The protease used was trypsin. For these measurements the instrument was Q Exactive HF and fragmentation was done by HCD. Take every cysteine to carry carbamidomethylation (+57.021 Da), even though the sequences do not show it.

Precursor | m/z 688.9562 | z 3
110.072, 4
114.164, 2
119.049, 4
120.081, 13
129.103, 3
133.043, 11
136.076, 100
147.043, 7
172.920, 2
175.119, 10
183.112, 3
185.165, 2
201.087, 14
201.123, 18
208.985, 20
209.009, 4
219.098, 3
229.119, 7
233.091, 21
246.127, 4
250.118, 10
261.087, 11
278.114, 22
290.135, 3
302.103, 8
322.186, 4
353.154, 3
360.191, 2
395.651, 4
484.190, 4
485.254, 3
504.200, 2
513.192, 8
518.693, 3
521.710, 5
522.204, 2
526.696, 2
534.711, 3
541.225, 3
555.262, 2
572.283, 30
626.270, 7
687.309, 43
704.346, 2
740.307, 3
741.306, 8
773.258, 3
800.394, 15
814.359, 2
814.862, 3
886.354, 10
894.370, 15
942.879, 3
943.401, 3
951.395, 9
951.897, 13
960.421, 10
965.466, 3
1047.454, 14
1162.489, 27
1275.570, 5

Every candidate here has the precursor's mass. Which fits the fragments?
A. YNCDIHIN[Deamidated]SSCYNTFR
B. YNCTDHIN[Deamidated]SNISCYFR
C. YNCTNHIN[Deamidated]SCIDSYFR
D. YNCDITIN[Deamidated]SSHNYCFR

C = YNCTNHIN[Deamidated]SCIDSYFR. The b and y ion matches total 6 for A, 7 for B, 15 for C and 6 for D.

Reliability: firm, 99%
Marked peaks: 136.08 (immonium Y), 687.31 (y5), 572.28 (y4), 1162.49 (y9), 278.11 (b2), 201.12 (internal IN[Deamidated]-CO), 894.37 (y14 2+), 800.39 (y6), 1047.45 (y8), 951.90 (y15 2+ isotope), 120.08 (immonium F), 133.04 (immonium C(cam)), 261.09 (b2-NH3), 886.35 (b7-NH3), 250.12 (a2), 175.12 (y1), 960.42 (y7), 951.40 (y15 2+), 229.12 (internal IN[Deamidated]), 1275.57 (y10), 395.65 (b6 2+), 322.19 (y2), 110.07 (immonium H), 814.86 (y13 2+ isotope), 942.88 (y15-NH3 2+), 485.25 (y3), 353.15 (internal TNH), 943.40 (y7-NH3), 773.26 (b6-NH3), 555.26 (y4-NH3), 814.36 (y13 2+)